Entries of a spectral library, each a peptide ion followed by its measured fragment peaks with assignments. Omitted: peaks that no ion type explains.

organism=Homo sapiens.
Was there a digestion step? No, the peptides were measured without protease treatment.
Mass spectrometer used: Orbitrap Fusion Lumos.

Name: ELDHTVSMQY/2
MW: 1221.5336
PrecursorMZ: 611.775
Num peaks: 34
101.071 2 Q immonium
104.053 7 M immonium
136.076 26 Y immonium
182.081 51 y1
191.085 8 int(SM-CO)
215.139 5 a2
219.079 8 int(SM)
260.106 11 int(MQ)
292.129 30 y2-H2O
293.113 42 y2-NH3
310.139 15 y2
347.137 5 int(SMQ)
424.153 7 y3-NH3
441.179 2 y3
467.224 3 a4
477.208 4 b4-H2O
495.218 7 b4
511.185 2 y4-NH3
578.257 15 b5-H2O
596.267 19 b5
667.341 6 a6
677.325 42 b6-H2O
695.335 33 b6
728.334 3 y6
754.373 3 a7
764.356 100 b7-H2O
782.367 80 b7
885.413 17 a8
895.397 70 b8-H2O
913.408 47 b8
980.411 2 y8
1013.471 8 a9
1023.455 23 b9-H2O
1041.466 49 b9
Conf.: very strong, 99%